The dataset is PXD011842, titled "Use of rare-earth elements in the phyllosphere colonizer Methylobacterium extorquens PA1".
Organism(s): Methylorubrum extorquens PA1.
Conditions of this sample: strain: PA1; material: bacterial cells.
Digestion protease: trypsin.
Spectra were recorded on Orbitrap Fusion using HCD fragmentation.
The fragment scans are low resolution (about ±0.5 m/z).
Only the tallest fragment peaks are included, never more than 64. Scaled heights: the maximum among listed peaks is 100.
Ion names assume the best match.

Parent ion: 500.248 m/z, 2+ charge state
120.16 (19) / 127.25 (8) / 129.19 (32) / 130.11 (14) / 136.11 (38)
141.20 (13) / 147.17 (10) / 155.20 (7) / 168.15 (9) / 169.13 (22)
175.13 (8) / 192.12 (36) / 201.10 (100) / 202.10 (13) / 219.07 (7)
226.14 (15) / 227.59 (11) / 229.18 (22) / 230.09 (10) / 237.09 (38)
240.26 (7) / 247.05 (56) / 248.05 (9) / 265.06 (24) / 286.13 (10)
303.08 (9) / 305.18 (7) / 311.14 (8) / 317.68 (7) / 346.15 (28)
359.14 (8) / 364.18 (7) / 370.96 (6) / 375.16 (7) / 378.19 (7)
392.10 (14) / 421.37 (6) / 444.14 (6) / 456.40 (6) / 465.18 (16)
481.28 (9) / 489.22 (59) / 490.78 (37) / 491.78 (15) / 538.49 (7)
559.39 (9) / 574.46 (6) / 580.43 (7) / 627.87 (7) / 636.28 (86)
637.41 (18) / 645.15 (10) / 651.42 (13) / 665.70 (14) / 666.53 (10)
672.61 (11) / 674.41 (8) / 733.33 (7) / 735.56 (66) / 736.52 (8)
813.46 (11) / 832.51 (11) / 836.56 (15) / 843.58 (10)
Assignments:
ion	m/z
y1 +R	175.13
y3 +GA	303.08
y5 +GE	489.22
y6 +F	636.28
b2 +YT	265.06
b3 +V	364.18
y3-NH3	286.13
y7-H2O 2+	359.14
b2-H2O	247.05
b3-H2O	346.15
a2	237.09
prec-H2O 2+	490.78
immonium F	120.16
y6 isotope	637.41
Ranked matches:
1. YTVFGEGAR | 0.99
PTMs: none
Formula: C45H66N12O14
Share of listed intensity explained: 36%
Bond coverage: 5 of 8
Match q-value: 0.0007
Measured neutral mass: 998.481 Da
Order not fixed by the main ion series: Y1-T2, G5-E6, G7-A8